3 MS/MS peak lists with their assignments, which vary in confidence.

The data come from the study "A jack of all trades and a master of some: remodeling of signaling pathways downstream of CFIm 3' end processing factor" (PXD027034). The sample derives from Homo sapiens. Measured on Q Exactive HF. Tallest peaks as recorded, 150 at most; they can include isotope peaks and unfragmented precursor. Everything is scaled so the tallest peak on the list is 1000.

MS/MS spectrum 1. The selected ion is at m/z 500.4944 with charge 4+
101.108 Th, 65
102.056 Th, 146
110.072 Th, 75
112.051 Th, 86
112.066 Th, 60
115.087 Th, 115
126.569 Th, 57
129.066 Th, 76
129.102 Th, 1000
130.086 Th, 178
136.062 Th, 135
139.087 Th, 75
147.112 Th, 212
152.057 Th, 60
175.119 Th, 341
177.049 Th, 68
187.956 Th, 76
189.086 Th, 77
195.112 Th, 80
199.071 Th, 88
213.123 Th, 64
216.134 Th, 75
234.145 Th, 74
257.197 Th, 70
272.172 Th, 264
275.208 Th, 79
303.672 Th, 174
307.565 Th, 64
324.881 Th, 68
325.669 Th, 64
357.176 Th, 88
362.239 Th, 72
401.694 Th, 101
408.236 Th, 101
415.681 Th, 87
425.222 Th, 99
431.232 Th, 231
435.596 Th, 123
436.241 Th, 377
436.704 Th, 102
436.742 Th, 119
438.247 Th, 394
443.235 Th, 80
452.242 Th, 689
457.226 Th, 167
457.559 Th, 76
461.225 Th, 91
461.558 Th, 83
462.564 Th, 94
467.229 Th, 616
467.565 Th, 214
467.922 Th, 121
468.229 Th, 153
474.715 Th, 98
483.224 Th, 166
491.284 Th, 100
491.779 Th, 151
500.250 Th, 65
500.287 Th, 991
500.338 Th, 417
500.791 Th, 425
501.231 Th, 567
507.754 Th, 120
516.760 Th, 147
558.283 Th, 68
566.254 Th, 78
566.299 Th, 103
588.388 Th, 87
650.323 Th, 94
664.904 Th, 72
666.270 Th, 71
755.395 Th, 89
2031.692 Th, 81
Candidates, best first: no confident match

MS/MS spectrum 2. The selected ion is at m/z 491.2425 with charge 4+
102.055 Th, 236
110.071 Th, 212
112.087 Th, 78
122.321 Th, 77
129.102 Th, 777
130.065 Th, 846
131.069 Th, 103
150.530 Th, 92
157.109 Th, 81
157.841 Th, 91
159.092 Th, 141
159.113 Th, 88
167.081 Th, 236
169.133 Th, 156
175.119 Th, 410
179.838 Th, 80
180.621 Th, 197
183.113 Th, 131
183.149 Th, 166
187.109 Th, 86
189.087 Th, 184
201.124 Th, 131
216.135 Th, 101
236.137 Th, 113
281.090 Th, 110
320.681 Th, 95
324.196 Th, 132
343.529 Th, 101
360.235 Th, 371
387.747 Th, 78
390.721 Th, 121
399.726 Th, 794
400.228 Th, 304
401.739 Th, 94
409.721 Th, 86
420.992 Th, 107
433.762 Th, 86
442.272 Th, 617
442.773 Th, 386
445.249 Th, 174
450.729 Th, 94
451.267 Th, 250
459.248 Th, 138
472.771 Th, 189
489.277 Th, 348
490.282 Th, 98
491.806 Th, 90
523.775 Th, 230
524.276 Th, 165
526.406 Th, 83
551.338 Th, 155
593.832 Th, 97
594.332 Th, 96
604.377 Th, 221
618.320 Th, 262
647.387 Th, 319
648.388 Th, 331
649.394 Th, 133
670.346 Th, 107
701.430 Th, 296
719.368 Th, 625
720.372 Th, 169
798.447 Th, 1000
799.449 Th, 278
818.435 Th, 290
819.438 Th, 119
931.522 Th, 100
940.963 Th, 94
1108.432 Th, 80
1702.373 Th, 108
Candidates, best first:
1) SEHKVWS(ph)PLVTEEGKR: 0.85
2) S(ph)EHKVWSPLVTEEGKR: 0.15
Positional isomers that this scan does not fully resolve.
Chemical formula: C83H133N24O29P
Residues whose order the peaks leave open: S1-S7, G14-K15
Interpreted peaks for the leading candidate: 175.119 [y1] | 360.235 [y3] | 180.621 [y3++] | 489.277 [y4] | 618.320 [y5] | 719.368 [y6] | 818.435 [y7] | 409.721 [y7++] | 931.522 [y8] | 343.529 [y9+++] | 157.109 [y1-H2O] | 236.137 [y4-H2O++] | 523.775 [b9-H3PO4++] | 189.087 [a2] | 102.055 [immonium E] | 110.071 [immonium H] | 112.087 [immonium R-NH3] | 159.092 [immonium W] | 490.282 [y4 isotope] | 524.276 [b9-H3PO4++ isotope] | 720.372 [y6 isotope] | 819.438 [y7 isotope]

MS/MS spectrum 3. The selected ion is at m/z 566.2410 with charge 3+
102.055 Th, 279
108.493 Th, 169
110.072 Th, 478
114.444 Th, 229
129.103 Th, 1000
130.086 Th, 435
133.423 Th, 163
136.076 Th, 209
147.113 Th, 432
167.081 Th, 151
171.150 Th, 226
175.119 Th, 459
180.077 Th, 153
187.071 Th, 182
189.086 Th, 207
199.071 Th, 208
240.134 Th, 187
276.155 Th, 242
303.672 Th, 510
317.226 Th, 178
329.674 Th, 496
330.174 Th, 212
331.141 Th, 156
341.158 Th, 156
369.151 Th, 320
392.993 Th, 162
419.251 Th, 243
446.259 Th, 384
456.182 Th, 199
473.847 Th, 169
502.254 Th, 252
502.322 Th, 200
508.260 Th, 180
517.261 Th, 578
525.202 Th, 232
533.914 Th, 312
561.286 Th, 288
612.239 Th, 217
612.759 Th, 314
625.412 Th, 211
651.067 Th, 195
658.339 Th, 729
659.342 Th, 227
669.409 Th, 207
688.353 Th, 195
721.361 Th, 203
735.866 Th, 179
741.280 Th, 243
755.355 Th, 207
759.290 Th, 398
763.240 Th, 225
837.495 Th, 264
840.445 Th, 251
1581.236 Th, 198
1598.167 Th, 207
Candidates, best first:
1) SSGHSSSELS(ph)PDAVEK: 0.99
Chemical formula: C65H106N19O32P
Residues whose order the peaks leave open: S1-H4, S6-E8, L9-S10, A13-V14
Interpreted peaks: 147.113 [y1] | 276.155 [y2] | 446.259 [y4] | 561.286 [y5] | 658.339 [y6] | 329.674 [y6++] | 369.151 [b4] | 456.182 [b5] | 759.290 [b8] | 129.103 [y1-H2O] | 130.086 [y1-NH3] | 840.445 [y8-H3PO4] | 525.202 [b6-H2O] | 612.239 [b7-H2O] | 741.280 [b8-H2O] | 612.759 [b13-H3PO4++] | 341.158 [a4] | 102.055 [immonium E] | 110.072 [immonium H] | 330.174 [y6++ isotope] | 659.342 [y6 isotope]